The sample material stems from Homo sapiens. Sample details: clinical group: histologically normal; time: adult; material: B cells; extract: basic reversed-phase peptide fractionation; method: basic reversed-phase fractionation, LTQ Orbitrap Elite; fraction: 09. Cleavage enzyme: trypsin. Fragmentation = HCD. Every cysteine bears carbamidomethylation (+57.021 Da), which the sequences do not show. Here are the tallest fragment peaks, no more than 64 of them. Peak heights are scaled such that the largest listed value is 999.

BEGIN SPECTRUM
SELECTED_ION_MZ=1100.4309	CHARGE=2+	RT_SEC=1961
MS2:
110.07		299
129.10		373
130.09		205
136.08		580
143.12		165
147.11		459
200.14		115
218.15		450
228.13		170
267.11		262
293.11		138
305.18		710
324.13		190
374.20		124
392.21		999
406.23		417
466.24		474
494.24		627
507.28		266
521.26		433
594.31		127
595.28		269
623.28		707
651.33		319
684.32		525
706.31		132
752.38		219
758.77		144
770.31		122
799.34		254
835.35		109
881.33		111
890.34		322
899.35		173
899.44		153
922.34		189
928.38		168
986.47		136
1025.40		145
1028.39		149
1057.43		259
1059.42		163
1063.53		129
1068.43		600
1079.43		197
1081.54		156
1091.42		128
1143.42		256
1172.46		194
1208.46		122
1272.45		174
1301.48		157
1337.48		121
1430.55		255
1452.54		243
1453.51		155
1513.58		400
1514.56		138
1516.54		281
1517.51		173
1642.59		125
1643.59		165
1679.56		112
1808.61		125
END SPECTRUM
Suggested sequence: GLGEHEM(ox)EEDEEDYESSAK (99%)
Modified residues: oxidation on M7
Formula: C88H130N22O42S
Theoretical neutral mass: 2198.8434 Da
Share of listed intensity explained: 79%
Cleavages seen: 16 of 18
Protein match: Leucyl-cystinyl aminopeptidase (LNPEP, Q9UIQ6)
Protein's organism: Homo sapiens
Measured neutral mass: 2198.847 Da
Order not fixed by the main ion series: G1-G3
Peak assignments:
mz,ion
147.11,y1
218.15,y2
305.18,y3
392.21,y4
521.26,y5
684.32,y6
799.34,y7
928.38,y8
1057.43,y9
1172.46,y10
1301.48,y11
1430.55,y12
922.34,y15(2+)
228.13,b3
494.24,b5
623.28,b6
770.31,b7
899.35,b8
1028.39,b9
1143.42,b10
1272.45,b11
1516.54,b13
758.77,b13(2+)
129.10,y1-18
130.09,y1-17
374.20,y4-18
1513.58,y13-64
890.34,y15-64(2+)
706.31,b7-64
835.35,b8-64
881.33,b8-18
1079.43,b10-64
1452.54,b13-64
143.12,a2
200.14,a3
466.24,a5
595.28,a6
1068.43,parent-64(2+)
1091.42,parent-18(2+)
267.11,EH internal
293.11,YE internal
324.13,GEH internal
110.07,Imm-H
136.08,Imm-Y